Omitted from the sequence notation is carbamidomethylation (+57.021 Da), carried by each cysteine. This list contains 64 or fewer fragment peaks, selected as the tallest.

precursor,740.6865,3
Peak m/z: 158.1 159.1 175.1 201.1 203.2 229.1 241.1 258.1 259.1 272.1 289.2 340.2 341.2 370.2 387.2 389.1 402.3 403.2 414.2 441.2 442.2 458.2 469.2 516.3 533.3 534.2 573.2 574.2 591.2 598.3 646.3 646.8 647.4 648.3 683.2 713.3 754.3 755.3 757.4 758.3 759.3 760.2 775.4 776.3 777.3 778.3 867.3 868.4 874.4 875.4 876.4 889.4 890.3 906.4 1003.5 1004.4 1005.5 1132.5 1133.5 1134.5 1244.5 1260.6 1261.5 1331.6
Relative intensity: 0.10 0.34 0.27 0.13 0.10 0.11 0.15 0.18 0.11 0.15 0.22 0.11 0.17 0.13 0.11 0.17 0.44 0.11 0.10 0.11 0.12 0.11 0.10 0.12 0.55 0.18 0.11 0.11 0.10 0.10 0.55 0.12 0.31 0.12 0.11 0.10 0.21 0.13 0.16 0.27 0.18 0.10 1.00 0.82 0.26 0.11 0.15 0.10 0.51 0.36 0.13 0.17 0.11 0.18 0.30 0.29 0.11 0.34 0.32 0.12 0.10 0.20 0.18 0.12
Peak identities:
175.1: y1 +R
289.2: y2 +N
402.3: y3 +L
533.3: y4 +M
646.3: y5 +L
775.4: y6 +E
874.4: y7 +V
1003.5: y8 +E
1132.5: y9 +E
1260.6: y10 +Q
1331.6: y11 +A
203.2: b2 +MA
389.1: b3 +W
591.2: b5 +SD
889.4: b8 +GQL
158.1: y1-NH3
272.1: y2-NH3
516.3: y4-NH3
757.4: y6-H2O
458.2: b4-H2O
573.2: b5-H2O
758.3: y6-NH3 or b7-H2O
159.1: immonium W
403.2: y3 isotope
534.2: y4 isotope
875.4: y7 isotope
890.3: b8 isotope
1261.5: y10 isotope
Peptide call: MAWSDGQLAQEEVELMLNR, 0.99
Chemical formula: C94H150N26O32S2; Calculated mass: 2219.0351 Da; Mass error: +1.2 ppm; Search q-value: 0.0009; Source protein: Co-chaperone DjlA N-terminal domain-containing protein (Tery_1040, Q117B2); Position in protein: 25-43

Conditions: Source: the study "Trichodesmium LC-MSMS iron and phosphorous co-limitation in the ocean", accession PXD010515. This one is from Trichodesmium erythraeum IMS101. Proteins were cut into peptides with trypsin. Acquired on Orbitrap Fusion. Expect fragment mass errors of up to 0.5 m/z.